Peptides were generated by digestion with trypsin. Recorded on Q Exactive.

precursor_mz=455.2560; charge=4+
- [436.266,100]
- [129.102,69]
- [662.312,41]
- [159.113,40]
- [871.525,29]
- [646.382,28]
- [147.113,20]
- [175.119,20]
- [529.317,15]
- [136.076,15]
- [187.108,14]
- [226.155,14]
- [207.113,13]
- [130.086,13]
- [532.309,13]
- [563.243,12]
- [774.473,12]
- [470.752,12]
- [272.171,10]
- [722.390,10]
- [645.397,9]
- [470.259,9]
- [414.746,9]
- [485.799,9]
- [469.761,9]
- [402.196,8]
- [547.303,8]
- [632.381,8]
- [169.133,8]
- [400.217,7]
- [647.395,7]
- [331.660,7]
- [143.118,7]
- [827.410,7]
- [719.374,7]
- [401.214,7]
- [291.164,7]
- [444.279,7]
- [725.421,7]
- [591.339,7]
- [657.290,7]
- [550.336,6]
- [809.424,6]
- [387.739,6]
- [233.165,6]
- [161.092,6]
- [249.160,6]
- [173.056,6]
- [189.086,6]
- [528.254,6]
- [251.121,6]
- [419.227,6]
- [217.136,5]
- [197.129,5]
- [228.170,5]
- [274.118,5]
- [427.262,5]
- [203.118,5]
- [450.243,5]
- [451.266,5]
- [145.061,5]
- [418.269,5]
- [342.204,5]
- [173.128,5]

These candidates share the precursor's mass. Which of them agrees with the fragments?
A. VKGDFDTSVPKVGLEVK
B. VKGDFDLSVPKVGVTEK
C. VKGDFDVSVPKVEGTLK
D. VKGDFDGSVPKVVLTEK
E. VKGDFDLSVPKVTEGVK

Pick C, VKGDFDVSVPKVEGTLK.

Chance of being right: 0.99
Identified fragments: y1-H2O 129.102; y1-NH3 130.086; y1 147.113; b2 228.170; b6 2+ 331.660; y7 2+ 387.739; b4 400.217; y4 418.269; y8-H2O 2+ 427.262; y8 2+ 436.266; y9 2+ 485.799; y10 2+ 529.317; y5 547.303; y6 646.382; b6 662.312; y7 774.473; y8 871.525